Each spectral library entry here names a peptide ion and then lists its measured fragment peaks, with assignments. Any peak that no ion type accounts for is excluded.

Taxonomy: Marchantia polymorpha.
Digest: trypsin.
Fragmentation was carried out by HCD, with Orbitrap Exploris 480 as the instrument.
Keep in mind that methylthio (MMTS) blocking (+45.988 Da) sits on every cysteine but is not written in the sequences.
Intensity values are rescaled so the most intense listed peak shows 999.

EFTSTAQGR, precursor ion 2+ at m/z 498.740
720.362 (999) "y7"
249.123 (897) "a2"
619.315 (814) "y6"
532.283 (616) "y5"
431.235 (569) "y4"
120.081 (439) "imm(F)"
175.119 (258) "y1"
360.198 (232) "y3"
232.140 (188) "y2"
360.155 (181) "b3-H2O"
259.107 (179) "b2-H2O"
171.076 (148) "internal TS-H2O"
277.118 (138) "b2"
161.092 (133) "internal TS-CO"
189.087 (105) "internal TS"
343.173 (83) "y3-NH3"
702.352 (62) "y7-H2O"
158.092 (53) "y1-NH3"
601.304 (52) "y6-H2O"
414.209 (48) "y4-NH3"
867.431 (44) "y8"
200.103 (44) "internal AQ"
173.092 (38) "internal TA"
157.108 (38) "y1-H2O"
Est. probability: 0.99

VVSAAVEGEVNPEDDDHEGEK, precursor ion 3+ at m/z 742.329
1170.452 (999) "y10"
171.149 (950) "a2"
199.144 (433) "b2"
230.113 (385) "internal SAA"
1284.495 (356) "y11"
585.730 (261) "y10 2+"
329.181 (259) "internal VSAA"
159.076 (190) "internal SA"
599.277 (188) "y5"
944.359 (176) "y8"
1383.563 (144) "y12"
316.113 (140) "internal EGE"
428.250 (125) "b5"
1569.628 (124) "y14"
829.330 (112) "y7"
268.165 (111) "b3-H2O"
415.182 (110) "internal VEGE"
1152.442 (110) "y10-H2O"
714.304 (105) "y6"
286.175 (100) "b3"
187.071 (99) "internal EG"
229.118 (96) "internal VE"
1073.396 (96) "y9"
286.139 (94) "internal VEG"
143.118 (91) "internal AV-CO"
171.112 (86) "internal AV"
339.202 (86) "b4-H2O"
1698.673 (85) "y15"
642.751 (76) "y11 2+"
1267.477 (76) "y11-NH3"
131.081 (73) "internal SA-CO"
462.219 (71) "y4"
258.144 (70) "y2-H2O"
214.118 (70) "internal VN"
333.177 (70) "y3"
298.103 (59) "internal EGE-H2O"
410.239 (57) "b5-H2O"
311.171 (50) "internal VNP"
201.123 (50) "internal VE-CO"
400.255 (45) "a5"
1266.486 (44) "y11-H2O"
785.316 (44) "y14 2+"
147.112 (42) "y1"
187.107 (42) "internal VS"
Est. probability: 0.99

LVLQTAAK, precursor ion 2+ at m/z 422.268
185.165 (999) "a2"
631.376 (837) "y6"
390.234 (298) "y4"
213.159 (271) "b2"
730.444 (204) "y7"
518.292 (157) "y5"
242.149 (155) "internal LQ"
289.186 (135) "y3"
218.150 (106) "y2"
147.113 (90) "y1"
501.264 (89) "y5-NH3"
129.102 (77) "y1-H2O"
343.197 (73) "internal LQT"
500.279 (63) "y5-H2O"
325.186 (54) "internal LQT-H2O"
613.366 (49) "y6-H2O"
414.234 (48) "internal LQTA"
130.086 (40) "y1-NH3"
244.129 (35) "internal TAA"
372.187 (33) "internal QTAA"
230.113 (26) "internal QT"
173.092 (26) "internal TA"
357.212 (26) "y7-NH3 2+"
372.223 (24) "y4-H2O"
200.139 (23) "y2-H2O"
212.102 (21) "internal QT-H2O"
283.139 (18) "internal QTA-H2O"
341.218 (15) "internal VLQ"
301.151 (15) "internal QTA"
316.191 (13) "y6 2+"
Est. probability: 0.99

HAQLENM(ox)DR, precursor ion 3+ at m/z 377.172
319.151 (999) "b3-H2O"
337.161 (770) "b3"
209.103 (672) "b2"
175.119 (481) "y1"
487.225 (442) "y4-CH4SO"
450.245 (246) "b4"
551.224 (195) "y4"
290.145 (175) "y2"
181.108 (127) "a2"
437.180 (114) "y3"
373.182 (114) "y3-CH4SO"
616.268 (110) "y5-CH4SO"
320.135 (86) "b3-NH3"
534.196 (76) "y4-NH3"
158.092 (65) "y1-NH3"
422.250 (64) "a4"
579.290 (52) "b5"
273.119 (47) "y2-NH3"
433.218 (40) "b4-NH3"
680.262 (39) "y5"
Est. probability: 0.99